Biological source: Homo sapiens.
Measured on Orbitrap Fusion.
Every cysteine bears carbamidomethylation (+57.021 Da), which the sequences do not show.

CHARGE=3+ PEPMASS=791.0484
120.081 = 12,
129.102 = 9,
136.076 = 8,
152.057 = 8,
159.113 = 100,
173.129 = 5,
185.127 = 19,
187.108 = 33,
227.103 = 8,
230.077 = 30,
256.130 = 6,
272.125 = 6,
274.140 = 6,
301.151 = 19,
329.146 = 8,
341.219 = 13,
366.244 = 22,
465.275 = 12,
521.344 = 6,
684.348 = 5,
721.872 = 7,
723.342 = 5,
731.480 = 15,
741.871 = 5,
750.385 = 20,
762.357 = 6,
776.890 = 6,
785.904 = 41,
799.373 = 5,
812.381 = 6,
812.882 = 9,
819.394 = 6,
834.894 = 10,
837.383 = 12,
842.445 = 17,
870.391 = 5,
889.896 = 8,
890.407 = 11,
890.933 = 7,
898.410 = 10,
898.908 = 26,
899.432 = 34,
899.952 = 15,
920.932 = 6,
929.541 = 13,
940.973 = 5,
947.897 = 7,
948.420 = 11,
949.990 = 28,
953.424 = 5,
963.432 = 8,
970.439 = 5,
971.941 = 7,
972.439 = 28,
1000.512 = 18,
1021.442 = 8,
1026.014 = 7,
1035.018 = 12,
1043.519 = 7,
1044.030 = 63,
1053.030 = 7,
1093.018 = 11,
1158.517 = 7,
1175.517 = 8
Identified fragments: y1+ = 185.13, y4+ = 521.34, y6+ = 731.48, y6++ = 366.24, y13++ = 799.37, y14++ = 834.89, y19++ = 1093.02, b2+ = 187.11, b3+ = 274.14, y8-H3PO4+ = 929.54, y8-H3PO4++ = 465.28, y12-H3PO4++ = 721.87, y12-NH3++ = 762.36, y13-H3PO4++ = 750.39, y14-H3PO4++ = 785.90, y15-H3PO4++ = 842.45, y17-H3PO4++ = 949.99, y18-H3PO4++ = 1000.51, y19-H3PO4++ = 1044.03, b3-H2O+ = 256.13, a2+ = 159.11, ND internal = 230.08, imm. F = 120.08
Top hit: SVSTTNIAGHFNDES[+79.9663]PLGLR[+10.0083]R[+10.0083]
Estimated confidence: confident
Also possible: none close
Monoisotopic mass: 2370.1232 Da
Source protein: Rho guanine nucleotide exchange factor 2 (ARHGEF2, Q92974)
Protein positions: 149-169
Order not fixed by the main ion series: S1-V2, T4-I7, G9-S15, P16-L17, G18-R20